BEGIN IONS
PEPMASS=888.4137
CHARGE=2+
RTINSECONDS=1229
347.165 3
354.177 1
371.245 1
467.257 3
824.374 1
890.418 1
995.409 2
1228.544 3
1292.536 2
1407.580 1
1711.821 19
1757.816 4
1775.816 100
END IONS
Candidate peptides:
  KQLNPAETGEM(+15.99)VDGDR - 0.90
Modified residues: oxidation on M11 | Mass error: -1.5 ppm | Intensity explained: 81% | Measured neutral mass: 1774.813 Da | Residues the ladder does not order: Q2-N4, P5-E7, T8-D13, G14-R16
Peak assignments: {"347.165": "y3+", "995.409": "y9+", "1292.536": "y12+", "824.374": "y15++", "1228.544": "y12-CH4SO+", "467.257": "b4-NH3+", "1775.816": "precursor+"}

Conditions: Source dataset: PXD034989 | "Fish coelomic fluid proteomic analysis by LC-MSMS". Protease: trypsin. The data come from timsTOF Pro.